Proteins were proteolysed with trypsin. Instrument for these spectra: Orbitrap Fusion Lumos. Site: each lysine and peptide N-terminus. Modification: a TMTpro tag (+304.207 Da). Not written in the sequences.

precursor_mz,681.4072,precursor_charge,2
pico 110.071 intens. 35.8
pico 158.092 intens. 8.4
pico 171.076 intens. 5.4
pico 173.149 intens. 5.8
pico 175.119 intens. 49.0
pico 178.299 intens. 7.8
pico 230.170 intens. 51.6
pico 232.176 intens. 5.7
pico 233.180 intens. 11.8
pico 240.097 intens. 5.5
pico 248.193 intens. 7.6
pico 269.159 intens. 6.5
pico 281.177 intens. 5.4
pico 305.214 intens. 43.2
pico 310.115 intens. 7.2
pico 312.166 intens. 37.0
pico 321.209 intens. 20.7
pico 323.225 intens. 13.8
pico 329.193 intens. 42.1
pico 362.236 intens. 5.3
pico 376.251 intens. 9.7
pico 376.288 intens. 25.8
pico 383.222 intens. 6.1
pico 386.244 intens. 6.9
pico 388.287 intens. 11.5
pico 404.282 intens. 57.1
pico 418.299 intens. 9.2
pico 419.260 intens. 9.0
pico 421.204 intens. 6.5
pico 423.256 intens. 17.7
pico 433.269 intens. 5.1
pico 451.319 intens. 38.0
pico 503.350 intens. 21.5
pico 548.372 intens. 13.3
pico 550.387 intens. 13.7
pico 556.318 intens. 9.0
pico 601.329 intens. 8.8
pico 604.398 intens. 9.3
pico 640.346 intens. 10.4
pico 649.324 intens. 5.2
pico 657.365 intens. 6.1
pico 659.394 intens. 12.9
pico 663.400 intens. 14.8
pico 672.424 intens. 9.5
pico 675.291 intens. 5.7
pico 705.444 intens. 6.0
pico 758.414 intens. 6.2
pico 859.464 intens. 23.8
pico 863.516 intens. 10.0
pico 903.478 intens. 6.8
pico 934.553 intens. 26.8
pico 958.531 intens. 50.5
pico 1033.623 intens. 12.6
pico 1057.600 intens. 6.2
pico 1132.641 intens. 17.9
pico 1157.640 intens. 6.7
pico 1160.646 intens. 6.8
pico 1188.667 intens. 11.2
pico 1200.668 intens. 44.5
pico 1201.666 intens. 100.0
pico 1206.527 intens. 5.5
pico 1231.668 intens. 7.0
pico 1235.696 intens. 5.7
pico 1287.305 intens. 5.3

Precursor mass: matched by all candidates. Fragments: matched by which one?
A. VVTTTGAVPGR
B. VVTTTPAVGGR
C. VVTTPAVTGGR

A
Matched b and y ions per candidate: 14 for A, 11 for B and 10 for C.

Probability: 0.99
Explained peaks: [(158.09, "y_1-17"), (175.12, "y_1"), (305.21, "tag ion"), (312.17, "y_3-17"), (329.19, "y_3"), (376.29, "a_1"), (404.28, "b_1"), (503.35, "b_2"), (556.32, "y_6"), (604.40, "b_3"), (640.35, "y_7-17"), (657.37, "y_7"), (705.44, "b_4"), (758.41, "y_8"), (859.46, "y_9"), (863.52, "b_6"), (934.55, "b_7"), (958.53, "y_10"), (1033.62, "b_8")]